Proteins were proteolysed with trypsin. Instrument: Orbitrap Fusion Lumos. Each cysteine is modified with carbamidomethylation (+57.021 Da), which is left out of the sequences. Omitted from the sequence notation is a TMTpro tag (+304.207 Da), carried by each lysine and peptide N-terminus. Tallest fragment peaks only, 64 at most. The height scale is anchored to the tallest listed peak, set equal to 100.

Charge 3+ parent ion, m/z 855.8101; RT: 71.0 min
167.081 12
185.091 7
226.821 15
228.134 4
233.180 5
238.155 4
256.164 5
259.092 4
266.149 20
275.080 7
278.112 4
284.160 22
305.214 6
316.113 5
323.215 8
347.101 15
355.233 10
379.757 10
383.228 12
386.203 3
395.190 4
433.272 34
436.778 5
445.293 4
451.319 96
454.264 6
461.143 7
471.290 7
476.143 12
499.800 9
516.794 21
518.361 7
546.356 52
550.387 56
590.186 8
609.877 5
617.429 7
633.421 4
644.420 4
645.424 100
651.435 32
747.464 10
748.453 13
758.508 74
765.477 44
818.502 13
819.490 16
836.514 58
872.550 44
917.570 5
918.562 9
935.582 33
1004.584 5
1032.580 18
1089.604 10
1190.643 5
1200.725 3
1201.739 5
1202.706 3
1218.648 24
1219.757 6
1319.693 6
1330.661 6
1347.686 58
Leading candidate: QIVLNCGEEPSVVANTVK
Probability correct: 99%
Modifications: only the fixed ones
Formula: C99[13C]14H191N25[15N]4O35S
Error: -1.7 ppm
Explained intensity: 88%
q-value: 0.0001
Ion assignments: 167.08 is internal-PS-H2O; 185.09 is internal-PS; 228.13 is internal-LN; 259.09 is internal-EE; 266.15 is internal-PSV-H2O; 275.08 is internal-NC; 284.16 is internal-PSV; 305.21 is cleaved tag; 316.11 is internal-GEE; 347.10 is internal-CGE; 383.23 is internal-PSVV; 386.20 is internal-VANT; 433.27 is b_1; 451.32 is y_1; 454.26 is internal-PSVVA; 461.14 is internal-NCGE; 476.14 is internal-CGEE; 518.36 is a_2; 546.36 is b_2; 550.39 is y_2; 609.88 is y_9++; 617.43 is a_3; 633.42 is y_3-H2O; 645.42 is b_3; 651.44 is y_3; 747.46 is y_4-H2O; 748.45 is y_4-NH3; 758.51 is b_4; 765.48 is y_4; 818.50 is y_5-H2O; 819.49 is y_5-NH3; 836.51 is y_5; 872.55 is b_5; 917.57 is y_6-H2O; 918.56 is y_6-NH3; 935.58 is y_6; 1004.58 is a_6; 1032.58 is b_6; 1089.60 is b_7; 1190.64 is a_8; 1200.73 is y_9-H2O; 1218.65 is b_8; 1319.69 is a_9; 1330.66 is b_9-NH3; 1347.69 is b_9